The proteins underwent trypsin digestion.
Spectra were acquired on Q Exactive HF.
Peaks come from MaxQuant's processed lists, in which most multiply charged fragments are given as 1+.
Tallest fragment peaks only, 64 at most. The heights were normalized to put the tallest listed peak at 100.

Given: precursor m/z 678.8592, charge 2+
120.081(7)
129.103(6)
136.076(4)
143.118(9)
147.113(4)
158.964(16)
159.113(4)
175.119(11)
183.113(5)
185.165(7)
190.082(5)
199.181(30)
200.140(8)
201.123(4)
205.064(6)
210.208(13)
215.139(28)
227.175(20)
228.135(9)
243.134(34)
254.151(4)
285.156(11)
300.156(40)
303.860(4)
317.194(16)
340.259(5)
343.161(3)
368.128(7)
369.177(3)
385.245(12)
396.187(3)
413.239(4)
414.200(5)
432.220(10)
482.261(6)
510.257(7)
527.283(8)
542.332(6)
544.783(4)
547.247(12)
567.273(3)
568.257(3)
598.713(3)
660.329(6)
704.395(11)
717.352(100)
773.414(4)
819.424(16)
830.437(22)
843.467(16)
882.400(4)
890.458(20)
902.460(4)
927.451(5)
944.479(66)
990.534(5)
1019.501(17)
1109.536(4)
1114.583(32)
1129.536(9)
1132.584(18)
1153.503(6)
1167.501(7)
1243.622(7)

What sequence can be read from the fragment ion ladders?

The precursor ion at m/z 678.8592 carries charge 2+, so its neutral mass is 1355.704 Da.

Here is the y series, read from the C-terminus and starting from water plus a proton (19.018):
y1 175.119: +156.101 = R
y3 317.194: +142.075 = tentatively A + A
y4 432.220: +115.026 = D
y5 547.247: +115.027 = D
y6 660.329: +113.082 = L/I
y7 717.352: +57.023 = G
y8 830.437: +113.085 = L/I
y9 944.479: +114.042 = N
y11 1114.583: +170.104 = perhaps A + V, or G + L/I (order unknown)
y12 1243.622: +129.039 = E
Between the last y ion and the whole peptide (MH+): 113.09 = L/I

We read the b series from the N-terminus, starting from a proton (1.007):
b2 243.134: +242.127 = perhaps E + L/I, or K + N (order unknown)
b3 300.156: +57.022 = G
b4 413.239: +113.083 = L/I
b5 527.283: +114.044 = N

Together the steps give LEGLNLGLDD{142.075}R, with each open stretch written as its mass. Any L could be I.

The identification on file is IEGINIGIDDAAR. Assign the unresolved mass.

The gap of 142.075 is AA, calculated 142.074.
Peptide mass: 1355.704 Da (calculated).

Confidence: very high
Peak annotations: 717.352 y7, 944.479 y9, 300.156 b3, 243.134 b2, 1114.583 y11, 215.139 a2, 830.437 y8, 317.194 y3, 385.245 a4, 547.247 y5, 175.119 y1, 285.156 int GIN, 432.220 y4, 228.135 int IN, 527.283 b5, 200.140 int IN-CO, 510.257 b5-NH3, 1243.622 y12, 660.329 y6, 414.200 int EGIN, 927.451 y9-NH3, 413.239 b4